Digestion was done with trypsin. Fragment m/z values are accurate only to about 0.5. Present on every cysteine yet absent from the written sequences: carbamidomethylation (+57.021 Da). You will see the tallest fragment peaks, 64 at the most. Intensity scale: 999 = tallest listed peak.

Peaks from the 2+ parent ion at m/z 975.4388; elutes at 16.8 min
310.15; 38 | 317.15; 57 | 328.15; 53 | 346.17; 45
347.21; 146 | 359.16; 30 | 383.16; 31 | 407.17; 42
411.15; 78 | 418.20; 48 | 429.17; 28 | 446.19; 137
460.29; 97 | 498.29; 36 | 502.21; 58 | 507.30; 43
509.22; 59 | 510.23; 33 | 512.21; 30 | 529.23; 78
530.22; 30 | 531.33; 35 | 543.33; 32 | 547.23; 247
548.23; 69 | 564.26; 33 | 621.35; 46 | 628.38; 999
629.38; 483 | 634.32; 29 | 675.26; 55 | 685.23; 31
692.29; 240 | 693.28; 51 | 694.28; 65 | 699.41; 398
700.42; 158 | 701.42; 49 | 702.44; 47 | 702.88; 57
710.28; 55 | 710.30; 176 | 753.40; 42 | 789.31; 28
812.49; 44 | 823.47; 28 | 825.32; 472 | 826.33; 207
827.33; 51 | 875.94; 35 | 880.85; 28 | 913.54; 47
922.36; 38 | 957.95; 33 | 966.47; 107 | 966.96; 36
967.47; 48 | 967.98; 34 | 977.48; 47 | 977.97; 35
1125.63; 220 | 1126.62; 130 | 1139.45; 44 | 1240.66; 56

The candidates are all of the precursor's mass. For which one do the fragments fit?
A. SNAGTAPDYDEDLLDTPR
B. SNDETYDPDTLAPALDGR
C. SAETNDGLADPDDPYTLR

B = SNDETYDPDTLAPALDGR.

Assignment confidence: confident
Matched peaks: 317.15 [b3] | 347.21 [y3] | 418.20 [a4] | 429.17 [b4-NH3] | 446.19 [b4] | 460.29 [y4] | 529.23 [b5-H2O] | 531.33 [y5] | 547.23 [b5] | 548.23 [b5 iso1] | 628.38 [y6] | 629.38 [y6 iso1] | 692.29 [b6-H2O] | 699.41 [y7] | 700.42 [y7 iso1] | 710.30 [b6] | 812.49 [y8] | 825.32 [b7] | 826.33 [b7 iso1] | 913.54 [y9] | 922.36 [b8] | 966.47 [prec-H2O++] | 1125.63 [y11] | 1126.62 [y11 iso1] | 1240.66 [y12]